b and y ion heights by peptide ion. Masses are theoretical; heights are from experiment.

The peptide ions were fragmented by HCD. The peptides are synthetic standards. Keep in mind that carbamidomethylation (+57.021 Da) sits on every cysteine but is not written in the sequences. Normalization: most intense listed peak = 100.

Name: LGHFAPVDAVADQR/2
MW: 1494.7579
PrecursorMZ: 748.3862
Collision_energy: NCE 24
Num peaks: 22
175.119 2 y1
303.178 33 y2
308.172 36 b3
418.204 2 y3
455.240 31 b4
489.242 4 y4
526.277 79 b5
588.310 2 y5
659.347 10 y6
663.333 53 y12(2+)
691.844 9 y13(2+)
722.398 2 b7
774.374 4 y7
837.425 5 b8
873.442 2 y8
908.462 2 b9
970.495 100 y9
1007.531 3 b10
1041.532 48 y10
1078.568 1 b11
1188.601 28 y11
1193.595 12 b12

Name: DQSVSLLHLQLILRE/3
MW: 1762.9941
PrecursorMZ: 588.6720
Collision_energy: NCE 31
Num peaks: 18
148.060 5 y1
244.093 44 b2
304.162 4 y2
331.125 7 b3
417.246 6 y3
511.311 24 y8(2+)
530.330 8 y4
567.853 10 y9(2+)
624.395 10 y10(2+)
643.414 8 y5
667.911 62 y11(2+)
717.446 21 y12(2+)
760.962 100 y13(2+)
771.472 19 y6
884.556 19 y7
1021.615 19 y8
1134.699 4 y9
1334.815 2 y11

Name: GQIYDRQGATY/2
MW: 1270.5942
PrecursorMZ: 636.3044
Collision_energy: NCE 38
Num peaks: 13
182.081 30 y1
186.087 100 b2
283.129 21 y2
299.171 8 b3
695.347 24 y6
733.363 9 b6
810.374 34 y7
861.421 6 b7
918.443 5 b8
973.437 79 y8
989.480 11 b9
1086.521 43 y9
1090.528 2 b10

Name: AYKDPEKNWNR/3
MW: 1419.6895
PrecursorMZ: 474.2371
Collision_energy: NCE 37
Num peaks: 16
175.119 33 y1
235.108 6 b2
289.162 22 y2
359.193 13 y5(2+)
423.714 6 y6(2+)
472.241 77 y7(2+)
475.241 54 y3
478.230 38 b4
529.754 11 y8(2+)
589.284 100 y4
593.802 12 y9(2+)
675.333 4 y10(2+)
717.379 79 y5
846.422 49 y6
943.474 98 y7
1058.501 18 y8

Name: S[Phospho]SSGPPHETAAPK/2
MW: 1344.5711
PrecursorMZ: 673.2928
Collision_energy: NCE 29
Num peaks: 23
147.113 5 y1
244.166 100 y2
255.038 4 b2
315.203 15 y3
342.070 2 b3
377.198 2 y7(2+)
386.240 7 y4
399.091 3 b4
425.725 3 y8(2+)
474.251 61 y9(2+)
487.287 11 y5
502.762 66 y10(2+)
546.278 37 y11(2+)
589.794 26 y12(2+)
730.256 3 b7
753.389 10 y7
850.442 29 y8
859.298 3 b8
947.495 28 y9
960.346 1 b9
1031.383 5 b10
1091.548 2 y11
1102.420 30 b11

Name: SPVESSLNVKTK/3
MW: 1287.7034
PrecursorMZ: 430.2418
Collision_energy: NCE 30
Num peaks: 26
147.113 32 y1
185.092 47 b2
188.631 1 y3(2+)
238.166 9 y4(2+)
248.160 2 y2
284.160 17 b3
295.187 11 y5(2+)
351.729 7 y6(2+)
376.255 82 y3
395.245 8 y7(2+)
413.203 40 b4
438.761 23 y8(2+)
475.324 59 y4
500.235 35 b5
503.282 28 y9(2+)
552.817 33 y10(2+)
587.267 21 b6
589.367 100 y5
601.343 17 y11(2+)
700.351 6 b7
702.451 14 y6
789.483 19 y7
814.394 6 b8
876.515 49 y8
1005.557 21 y9
1104.626 2 y10

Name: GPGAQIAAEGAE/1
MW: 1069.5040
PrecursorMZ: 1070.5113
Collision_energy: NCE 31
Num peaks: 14
155.081 10 b2
212.103 16 b3
283.140 47 b4
405.162 11 y4
411.199 99 b5
476.199 10 y5
524.283 100 b6
547.236 13 y6
595.320 95 b7
660.320 16 y7
666.357 79 b8
795.400 72 b9
852.421 29 b10
923.458 26 b11

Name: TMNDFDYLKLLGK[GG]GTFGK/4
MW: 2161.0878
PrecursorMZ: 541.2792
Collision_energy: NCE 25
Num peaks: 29
147.113 5 y1
204.134 11 y2
233.095 50 b2
347.138 4 b3
351.203 15 y3
376.208 13 y6(2+)
404.719 17 y7(2+)
452.250 8 y4
461.261 14 y8(2+)
462.165 13 b4
480.285 5 y12(3+)
509.272 49 y5
517.803 8 y9(2+)
567.651 7 y14(3+)
581.851 28 y10(2+)
605.993 25 y15(3+)
638.393 34 y11(2+)
644.007 100 y16(3+)
687.687 20 y17(3+)
719.924 50 y12(2+)
724.261 13 b6
751.410 5 y6
777.438 61 y13(2+)
808.431 25 y7
850.972 70 y14(2+)
908.486 30 y15(2+)
921.515 8 y8
965.507 9 y16(2+)
1034.599 5 y9

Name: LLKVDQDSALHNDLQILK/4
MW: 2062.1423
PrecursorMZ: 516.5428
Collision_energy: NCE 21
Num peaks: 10
147.113 5 y1
227.175 20 b2
349.216 5 b6(2+)
406.729 15 b7(2+)
547.322 5 y9(2+)
582.840 15 y10(2+)
612.999 95 y16(3+)
626.356 35 y11(2+)
650.693 100 y17(3+)
683.870 35 y12(2+)

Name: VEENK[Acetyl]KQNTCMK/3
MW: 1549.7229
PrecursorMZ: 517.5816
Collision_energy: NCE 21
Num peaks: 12
229.118 26 b2
358.161 2 b3
449.735 2 b7(2+)
455.218 2 y7(2+)
506.757 1 b8(2+)
539.232 2 y4
540.270 3 y8(2+)
597.292 12 y9(2+)
642.309 1 b5
661.813 100 y10(2+)
726.334 49 y11(2+)
781.333 2 y6

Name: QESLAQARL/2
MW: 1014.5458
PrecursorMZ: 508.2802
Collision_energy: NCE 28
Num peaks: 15
132.102 1 y1
258.108 16 b2
279.672 2 y5(2+)
288.203 7 y2
336.214 3 y6(2+)
345.140 5 b3
359.240 26 y3
379.730 2 y7(2+)
442.733 19 b8(2+)
487.299 52 y4
529.262 1 b5
558.336 100 y5
671.420 16 y6
758.452 60 y7
887.495 7 y8

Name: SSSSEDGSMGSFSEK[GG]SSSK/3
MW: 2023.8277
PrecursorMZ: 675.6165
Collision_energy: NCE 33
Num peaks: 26
147.113 21 y1
175.071 59 b2
234.145 12 y2
321.177 21 y3
408.209 43 y4
433.714 6 y7(2+)
478.178 4 b5
507.249 9 y8(2+)
550.765 5 y9(2+)
579.275 8 y10(2+)
644.796 10 y11(2+)
650.347 42 y5
688.312 6 y12(2+)
716.822 11 y13(2+)
774.336 14 y14(2+)
779.389 37 y6
838.857 8 y15(2+)
866.421 95 y7
882.373 12 y16(2+)
925.889 9 y17(2+)
1013.490 55 y8
1100.522 42 y9
1157.543 100 y10
1288.584 36 y11
1375.616 7 y12
1432.637 8 y13

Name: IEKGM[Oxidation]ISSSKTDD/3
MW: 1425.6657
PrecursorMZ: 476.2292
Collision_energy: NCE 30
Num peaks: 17
134.045 7 y1
243.134 16 b2
249.072 8 y2
288.147 10 b5(2+)
344.689 8 b6(2+)
350.119 8 y3
388.205 11 b7(2+)
478.214 18 y4
565.246 27 y5
575.286 40 b5
592.777 38 y11(2+)
652.278 72 y6
657.298 100 y12(2+)
688.370 7 b6
739.310 62 y7
852.395 6 y8
1056.451 12 y10

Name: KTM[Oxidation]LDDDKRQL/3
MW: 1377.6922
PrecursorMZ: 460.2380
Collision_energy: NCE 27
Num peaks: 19
272.682 29 y4(2+)
330.195 100 y5(2+)
377.185 3 b3
387.709 29 y6(2+)
416.262 13 y3
445.222 8 y7(2+)
501.764 8 y8(2+)
544.357 8 y4
560.277 3 b9(2+)
575.282 16 y9(2+)
605.296 11 b5
624.306 3 b10(2+)
625.806 61 y10(2+)
659.383 3 y5
720.323 26 b6
774.410 3 y6
835.350 8 b7
889.437 5 y7
1002.521 5 y8